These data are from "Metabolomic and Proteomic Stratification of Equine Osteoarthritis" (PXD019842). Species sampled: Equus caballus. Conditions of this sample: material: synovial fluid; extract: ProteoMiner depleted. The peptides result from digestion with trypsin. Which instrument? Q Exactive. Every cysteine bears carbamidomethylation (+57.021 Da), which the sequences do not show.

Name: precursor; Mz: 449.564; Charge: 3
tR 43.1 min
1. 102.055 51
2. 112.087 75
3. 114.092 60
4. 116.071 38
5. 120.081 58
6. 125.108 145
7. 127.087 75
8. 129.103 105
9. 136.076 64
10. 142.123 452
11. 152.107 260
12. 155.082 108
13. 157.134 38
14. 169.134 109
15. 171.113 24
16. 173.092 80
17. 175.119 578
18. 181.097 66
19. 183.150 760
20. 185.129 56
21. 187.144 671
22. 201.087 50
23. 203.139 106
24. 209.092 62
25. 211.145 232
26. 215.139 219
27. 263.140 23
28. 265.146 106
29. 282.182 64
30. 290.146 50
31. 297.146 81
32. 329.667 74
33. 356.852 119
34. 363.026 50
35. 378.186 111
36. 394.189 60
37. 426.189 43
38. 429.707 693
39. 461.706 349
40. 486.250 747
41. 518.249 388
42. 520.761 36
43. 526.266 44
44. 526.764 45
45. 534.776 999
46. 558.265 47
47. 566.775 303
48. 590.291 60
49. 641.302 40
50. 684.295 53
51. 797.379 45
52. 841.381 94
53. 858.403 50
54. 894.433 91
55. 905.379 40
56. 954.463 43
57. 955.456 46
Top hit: LTPLAEEM(+15.99)RDR
Certainty: firm, 99%
Elemental formula: C55H95N17O20S
Theoretical neutral mass: 1345.6660 Da
Share of listed intensity explained: 60%
Backbone bonds with an ion: 7 of 10
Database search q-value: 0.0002
From protein: Apolipoprotein A-I (APOA1, A0A9L0RR06)
Residues: 149-159
Taxon: Equus caballus
Observed mass: 1345.670 Da
Residues whose order the peaks leave open: L1-T2, M8-R9
Matched peaks:
102.055 imm E
112.087 imm R-NH3
175.119 y1
187.144 a2
215.139 b2
265.146 y4-CH4SO(2+)
282.182 int(PLA)
290.146 y2
297.146 y4(2+)
378.186 y9(3+)
394.189 y6-CH4SO(2+)
426.189 y6(2+)
429.707 y7-CH4SO(2+)
461.706 y7(2+)
486.250 y8-CH4SO(2+)
518.249 y8(2+)
520.761 b9-NH3(2+)
534.776 y9-CH4SO(2+)
558.265 y9-NH3(2+)
566.775 y9(2+)
858.403 y7-CH4SO
905.379 y7-NH3